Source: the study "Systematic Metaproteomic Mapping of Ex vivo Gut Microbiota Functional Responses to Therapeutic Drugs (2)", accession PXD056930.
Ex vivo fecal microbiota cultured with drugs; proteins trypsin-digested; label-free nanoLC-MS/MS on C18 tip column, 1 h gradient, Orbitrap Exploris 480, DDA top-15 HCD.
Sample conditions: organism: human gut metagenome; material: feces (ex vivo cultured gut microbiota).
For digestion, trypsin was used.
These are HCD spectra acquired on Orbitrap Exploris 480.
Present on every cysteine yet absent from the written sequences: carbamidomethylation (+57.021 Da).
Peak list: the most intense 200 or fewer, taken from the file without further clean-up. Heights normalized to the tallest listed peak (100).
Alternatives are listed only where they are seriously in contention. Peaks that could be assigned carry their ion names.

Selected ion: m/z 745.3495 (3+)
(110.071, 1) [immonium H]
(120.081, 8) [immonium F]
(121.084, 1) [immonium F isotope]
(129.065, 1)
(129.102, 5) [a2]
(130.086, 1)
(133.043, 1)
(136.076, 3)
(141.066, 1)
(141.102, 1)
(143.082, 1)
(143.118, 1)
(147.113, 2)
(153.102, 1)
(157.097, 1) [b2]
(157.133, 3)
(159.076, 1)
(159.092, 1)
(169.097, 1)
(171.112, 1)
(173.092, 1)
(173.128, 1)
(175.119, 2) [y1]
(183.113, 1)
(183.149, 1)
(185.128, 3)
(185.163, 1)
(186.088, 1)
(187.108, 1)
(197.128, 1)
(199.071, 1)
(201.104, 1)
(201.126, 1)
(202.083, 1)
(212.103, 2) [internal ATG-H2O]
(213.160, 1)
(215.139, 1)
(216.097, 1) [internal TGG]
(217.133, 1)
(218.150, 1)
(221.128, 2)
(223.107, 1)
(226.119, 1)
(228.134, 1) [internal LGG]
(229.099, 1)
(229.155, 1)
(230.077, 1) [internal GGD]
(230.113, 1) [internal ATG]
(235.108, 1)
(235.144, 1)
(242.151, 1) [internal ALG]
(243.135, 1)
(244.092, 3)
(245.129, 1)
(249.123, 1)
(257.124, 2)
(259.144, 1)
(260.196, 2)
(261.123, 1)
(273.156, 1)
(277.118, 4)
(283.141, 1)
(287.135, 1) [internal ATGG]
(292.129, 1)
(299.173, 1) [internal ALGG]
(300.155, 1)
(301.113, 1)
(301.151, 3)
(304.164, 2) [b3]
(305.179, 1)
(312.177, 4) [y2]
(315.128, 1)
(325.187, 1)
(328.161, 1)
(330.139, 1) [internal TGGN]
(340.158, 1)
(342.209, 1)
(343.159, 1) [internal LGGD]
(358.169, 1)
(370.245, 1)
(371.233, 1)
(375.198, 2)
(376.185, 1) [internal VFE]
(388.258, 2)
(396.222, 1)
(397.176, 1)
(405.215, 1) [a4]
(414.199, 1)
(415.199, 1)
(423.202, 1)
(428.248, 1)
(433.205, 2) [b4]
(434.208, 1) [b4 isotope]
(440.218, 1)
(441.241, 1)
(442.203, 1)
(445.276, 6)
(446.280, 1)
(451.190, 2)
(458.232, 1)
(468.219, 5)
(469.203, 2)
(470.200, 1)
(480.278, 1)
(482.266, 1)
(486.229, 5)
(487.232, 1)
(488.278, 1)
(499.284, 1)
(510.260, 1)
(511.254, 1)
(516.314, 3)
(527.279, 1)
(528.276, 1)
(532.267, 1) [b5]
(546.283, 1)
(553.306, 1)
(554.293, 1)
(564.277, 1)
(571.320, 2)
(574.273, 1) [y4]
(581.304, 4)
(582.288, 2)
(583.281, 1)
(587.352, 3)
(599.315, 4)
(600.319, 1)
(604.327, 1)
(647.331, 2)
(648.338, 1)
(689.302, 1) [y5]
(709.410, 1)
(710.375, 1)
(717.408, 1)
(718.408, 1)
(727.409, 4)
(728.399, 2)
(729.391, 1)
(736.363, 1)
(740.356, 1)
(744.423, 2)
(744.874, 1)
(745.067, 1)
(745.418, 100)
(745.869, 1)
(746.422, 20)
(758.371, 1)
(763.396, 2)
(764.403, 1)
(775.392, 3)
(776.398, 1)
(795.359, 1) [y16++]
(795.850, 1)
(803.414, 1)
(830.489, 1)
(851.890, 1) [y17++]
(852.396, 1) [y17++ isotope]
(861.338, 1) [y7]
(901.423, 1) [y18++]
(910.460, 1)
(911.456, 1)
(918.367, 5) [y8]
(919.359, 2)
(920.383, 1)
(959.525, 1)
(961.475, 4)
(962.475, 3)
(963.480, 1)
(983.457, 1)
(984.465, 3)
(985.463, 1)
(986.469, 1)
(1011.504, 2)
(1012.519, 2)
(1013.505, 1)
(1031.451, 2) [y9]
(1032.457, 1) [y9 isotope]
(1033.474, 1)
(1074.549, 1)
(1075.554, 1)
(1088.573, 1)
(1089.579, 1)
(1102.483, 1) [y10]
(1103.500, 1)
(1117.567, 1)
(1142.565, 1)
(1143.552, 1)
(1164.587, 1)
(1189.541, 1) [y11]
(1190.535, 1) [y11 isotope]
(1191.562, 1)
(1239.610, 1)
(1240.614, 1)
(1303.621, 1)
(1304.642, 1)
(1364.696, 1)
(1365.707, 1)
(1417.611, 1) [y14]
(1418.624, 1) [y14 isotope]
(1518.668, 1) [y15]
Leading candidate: GVFEVLATGGNSALGGDDFDHR (fairly confident)
Modified residues: none; Share of listed intensity explained: 16%; Bonds covered: 16 of 21; Neutral mass: 2233.027 Da
Looks chimeric with: TFPMTFPADYGIK (2+), giving 147.113 y1, 249.123 b2, 260.196 y2, 480.278 y4, 763.396 y7, 910.460 y8, 1239.610 y11